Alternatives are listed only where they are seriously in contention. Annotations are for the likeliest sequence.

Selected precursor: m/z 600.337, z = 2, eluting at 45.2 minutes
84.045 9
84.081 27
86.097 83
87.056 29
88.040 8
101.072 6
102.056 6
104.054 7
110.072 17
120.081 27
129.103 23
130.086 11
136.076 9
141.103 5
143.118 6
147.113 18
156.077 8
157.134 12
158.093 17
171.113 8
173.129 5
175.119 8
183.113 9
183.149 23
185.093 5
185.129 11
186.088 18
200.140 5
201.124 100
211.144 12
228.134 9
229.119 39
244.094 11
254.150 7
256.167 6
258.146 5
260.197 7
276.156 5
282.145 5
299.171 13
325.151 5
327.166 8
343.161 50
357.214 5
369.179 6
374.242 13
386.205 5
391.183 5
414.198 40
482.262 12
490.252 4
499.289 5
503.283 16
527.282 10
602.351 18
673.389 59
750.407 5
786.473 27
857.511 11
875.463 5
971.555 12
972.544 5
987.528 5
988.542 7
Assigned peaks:
mz,ion
84.045,imm(E-H2O)
84.081,imm(K-NH3)
86.097,imm(L/I)
87.056,imm(N)
88.040,a1
102.056,imm(E)
129.103,y1-H2O
130.086,y1-NH3
143.118,int AV-CO
147.113,y1
157.134,int AI-CO
158.093,int NA-CO
171.113,int AV
185.129,int AI
186.088,int NA
200.140,int LN-CO
201.124,a2
228.134,int LN
229.119,b2
244.094,int EN
256.167,int AIA
260.197,y2
299.171,int LNA
325.151,b3-H2O
343.161,b3
357.214,y3-NH3
374.242,y3
386.205,a4
414.198,b4
499.289,a5
503.283,y4
527.282,b5
602.351,y5
673.389,y6
786.473,y7
857.511,y8
971.555,y9
Best hit: DLNAIAVENIK
P(correct): 99%
Modified residues: none | Calculated mass: 1198.6558 Da | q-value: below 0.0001 | Measured neutral mass: 1198.659 Da

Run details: Protein cleavage by trypsin. The spectra were recorded with HCD fragmentation.